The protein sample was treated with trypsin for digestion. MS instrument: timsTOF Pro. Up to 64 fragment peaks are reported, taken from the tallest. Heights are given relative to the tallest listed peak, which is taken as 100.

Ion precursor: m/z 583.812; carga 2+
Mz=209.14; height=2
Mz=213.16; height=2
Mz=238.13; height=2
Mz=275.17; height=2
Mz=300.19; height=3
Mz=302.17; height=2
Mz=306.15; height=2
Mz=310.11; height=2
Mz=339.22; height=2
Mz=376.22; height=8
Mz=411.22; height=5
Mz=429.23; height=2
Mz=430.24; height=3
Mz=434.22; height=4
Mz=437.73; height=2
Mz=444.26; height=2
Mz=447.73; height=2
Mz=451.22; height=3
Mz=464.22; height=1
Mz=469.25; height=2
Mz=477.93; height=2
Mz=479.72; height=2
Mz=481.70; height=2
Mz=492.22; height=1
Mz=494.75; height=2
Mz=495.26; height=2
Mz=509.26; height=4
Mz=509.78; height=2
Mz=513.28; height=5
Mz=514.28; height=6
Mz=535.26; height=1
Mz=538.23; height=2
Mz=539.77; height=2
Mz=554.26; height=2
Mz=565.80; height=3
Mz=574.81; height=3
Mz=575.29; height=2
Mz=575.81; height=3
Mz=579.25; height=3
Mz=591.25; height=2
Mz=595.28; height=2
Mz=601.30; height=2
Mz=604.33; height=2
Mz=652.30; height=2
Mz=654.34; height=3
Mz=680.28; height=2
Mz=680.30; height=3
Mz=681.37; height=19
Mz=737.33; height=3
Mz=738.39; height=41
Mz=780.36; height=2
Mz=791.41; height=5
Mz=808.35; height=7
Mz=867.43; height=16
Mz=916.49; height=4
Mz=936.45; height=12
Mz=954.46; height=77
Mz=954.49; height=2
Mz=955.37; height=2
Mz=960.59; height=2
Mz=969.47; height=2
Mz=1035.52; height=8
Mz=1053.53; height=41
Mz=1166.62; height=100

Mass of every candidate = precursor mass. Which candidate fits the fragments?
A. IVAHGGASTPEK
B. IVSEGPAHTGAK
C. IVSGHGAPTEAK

Option B.

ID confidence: very strong, 99%
Matched peaks:
275.17	y3
376.22	y4
513.28	y5
681.37	y7
738.39	y8
867.43	y9
434.22	y9++
954.46	y10
1053.53	y11
213.16	b2
300.19	b3
429.23	b4
654.34	b7
791.41	b8
495.26	y5-H2O
936.45	y10-H2O
1035.52	y11-H2O
411.22	b4-H2O
437.73	b9-H2O++
574.81	p-H2O++
575.29	p-NH3++
1166.62	p
306.15	internal PAH
464.22	internal PAHTG
535.26	internal PAHTGA